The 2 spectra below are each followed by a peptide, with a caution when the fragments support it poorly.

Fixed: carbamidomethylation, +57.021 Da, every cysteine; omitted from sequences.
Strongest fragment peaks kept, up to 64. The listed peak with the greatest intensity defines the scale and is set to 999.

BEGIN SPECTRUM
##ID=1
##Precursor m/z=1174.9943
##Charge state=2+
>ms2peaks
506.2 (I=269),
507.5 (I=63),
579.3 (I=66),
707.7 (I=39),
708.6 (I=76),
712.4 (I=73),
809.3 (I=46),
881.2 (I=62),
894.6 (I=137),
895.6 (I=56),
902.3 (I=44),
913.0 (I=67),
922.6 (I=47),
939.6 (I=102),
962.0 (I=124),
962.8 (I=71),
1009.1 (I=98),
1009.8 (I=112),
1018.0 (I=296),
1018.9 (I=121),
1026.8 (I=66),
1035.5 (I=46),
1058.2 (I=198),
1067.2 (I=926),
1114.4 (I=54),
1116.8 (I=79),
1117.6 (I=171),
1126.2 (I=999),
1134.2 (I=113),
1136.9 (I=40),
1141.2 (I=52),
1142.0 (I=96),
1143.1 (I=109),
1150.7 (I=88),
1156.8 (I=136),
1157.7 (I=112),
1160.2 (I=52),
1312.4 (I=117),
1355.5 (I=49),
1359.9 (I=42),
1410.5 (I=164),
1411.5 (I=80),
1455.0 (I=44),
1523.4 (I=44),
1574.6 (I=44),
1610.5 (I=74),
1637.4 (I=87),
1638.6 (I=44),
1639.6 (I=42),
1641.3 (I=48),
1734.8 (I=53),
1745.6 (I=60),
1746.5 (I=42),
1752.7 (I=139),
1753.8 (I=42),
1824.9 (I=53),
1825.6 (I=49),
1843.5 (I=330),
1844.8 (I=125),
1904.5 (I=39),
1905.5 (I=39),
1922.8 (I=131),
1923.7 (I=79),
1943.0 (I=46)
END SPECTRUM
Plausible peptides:
  TDPIGLDNLSM[Oxidation]S[Phospho]DGESDPVYK (more likely than not, 65%)
  TDPIGLDNLS[Phospho]M[Oxidation]SDGESDPVYK (less likely, 30%)
The fragments leave the site open.
Assigned peaks for the leading candidate:
mz,ion
506.2,y4
579.3,b6-18
712.4,b7
809.3,b8-17
894.6,y8
895.6,y8 iso1
913.0,y17-98^2+
922.6,b9-17
939.6,b9
962.0,y17^2+
1018.0,y19-98^2+
1058.2,y19-18^2+
1067.2,y19^2+
1126.2,prec-98^2+
1312.4,y12-98
1410.5,y12
1411.5,y12 iso1
1637.4,y14
1734.8,y15-18
1745.6,b17-98
1746.5,b17-98 iso1
1752.7,y15
1753.8,y15 iso1
1824.9,y17-98
1825.6,b17-18
1843.5,b17
1922.8,y17

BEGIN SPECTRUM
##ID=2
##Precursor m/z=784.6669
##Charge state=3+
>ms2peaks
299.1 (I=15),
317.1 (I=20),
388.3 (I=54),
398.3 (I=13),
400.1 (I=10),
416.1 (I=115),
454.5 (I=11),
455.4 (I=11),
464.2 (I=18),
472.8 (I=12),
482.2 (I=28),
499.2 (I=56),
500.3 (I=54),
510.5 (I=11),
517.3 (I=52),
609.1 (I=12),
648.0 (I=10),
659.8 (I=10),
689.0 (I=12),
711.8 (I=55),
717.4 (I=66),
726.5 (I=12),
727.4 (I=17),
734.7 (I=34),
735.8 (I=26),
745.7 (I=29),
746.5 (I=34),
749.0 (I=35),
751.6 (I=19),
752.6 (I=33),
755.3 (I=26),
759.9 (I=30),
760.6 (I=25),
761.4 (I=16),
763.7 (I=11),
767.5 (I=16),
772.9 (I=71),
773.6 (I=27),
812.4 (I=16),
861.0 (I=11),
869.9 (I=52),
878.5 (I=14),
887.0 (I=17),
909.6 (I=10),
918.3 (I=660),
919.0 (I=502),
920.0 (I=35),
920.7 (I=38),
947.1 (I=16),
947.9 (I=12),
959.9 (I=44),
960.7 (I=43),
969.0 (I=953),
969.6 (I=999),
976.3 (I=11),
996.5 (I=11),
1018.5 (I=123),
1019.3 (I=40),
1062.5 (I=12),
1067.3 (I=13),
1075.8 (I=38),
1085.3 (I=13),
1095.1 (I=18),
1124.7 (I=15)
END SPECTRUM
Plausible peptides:
  DSNVTPDDDVSGMRS[Phospho]PSAFFK (more likely than not, 70%)
  DSNVTPDDDVSGMRSPS[Phospho]AFFK (less likely, 20%)
  DSNVTPDDDVS[Phospho]GMRSPSAFFK (less likely, 10%)
The fragments leave the site open.
Assigned peaks for the leading candidate:
mz,ion
416.1,b4
499.2,b5-18
517.3,b5
717.4,y19^3+
918.3,y16^2+
959.9,y17-18^2+
969.0,y17^2+
1018.5,y18^2+
1019.3,y8

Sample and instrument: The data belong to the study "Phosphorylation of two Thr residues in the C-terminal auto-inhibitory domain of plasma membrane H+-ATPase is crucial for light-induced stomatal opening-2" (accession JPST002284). Organism: Arabidopsis thaliana. Digest: trypsin. The instrument was LTQ Orbitrap. Fragment masses are of low resolution, good to about 0.5 m/z.